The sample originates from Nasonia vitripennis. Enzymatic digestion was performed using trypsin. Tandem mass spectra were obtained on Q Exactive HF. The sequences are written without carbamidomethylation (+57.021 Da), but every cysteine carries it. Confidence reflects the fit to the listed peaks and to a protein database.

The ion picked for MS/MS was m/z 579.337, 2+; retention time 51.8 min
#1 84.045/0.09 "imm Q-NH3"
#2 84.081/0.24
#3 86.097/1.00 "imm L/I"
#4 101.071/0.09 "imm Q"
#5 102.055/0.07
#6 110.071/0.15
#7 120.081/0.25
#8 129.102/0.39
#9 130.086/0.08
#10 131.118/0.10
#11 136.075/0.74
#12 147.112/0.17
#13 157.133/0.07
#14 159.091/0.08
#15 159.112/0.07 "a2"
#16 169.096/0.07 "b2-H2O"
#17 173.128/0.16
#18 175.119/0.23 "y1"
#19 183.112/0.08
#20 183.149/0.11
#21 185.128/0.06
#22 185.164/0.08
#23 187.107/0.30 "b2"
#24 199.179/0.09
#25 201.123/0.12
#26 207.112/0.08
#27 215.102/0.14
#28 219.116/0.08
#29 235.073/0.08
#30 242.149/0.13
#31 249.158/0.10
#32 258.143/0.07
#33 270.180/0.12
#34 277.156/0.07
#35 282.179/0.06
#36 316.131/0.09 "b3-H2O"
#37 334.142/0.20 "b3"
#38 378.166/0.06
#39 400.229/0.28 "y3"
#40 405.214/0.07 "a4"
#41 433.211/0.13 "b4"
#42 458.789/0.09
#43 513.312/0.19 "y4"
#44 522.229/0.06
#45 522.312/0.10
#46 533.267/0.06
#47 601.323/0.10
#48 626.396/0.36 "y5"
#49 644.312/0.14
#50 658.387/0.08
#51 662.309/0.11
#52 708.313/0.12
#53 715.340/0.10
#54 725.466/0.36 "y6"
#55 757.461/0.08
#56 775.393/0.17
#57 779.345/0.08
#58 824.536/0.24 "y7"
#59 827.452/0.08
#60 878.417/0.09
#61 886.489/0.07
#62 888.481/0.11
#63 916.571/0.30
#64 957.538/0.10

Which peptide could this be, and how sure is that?
VSM[+15.9949]VVLLPQR - confident
Probable second peptide in the scan: VGIILETGEAR/2 at m/z 579.33, with b3 270.180, y5 533.267, y6 662.309, y7 775.393, y8 888.481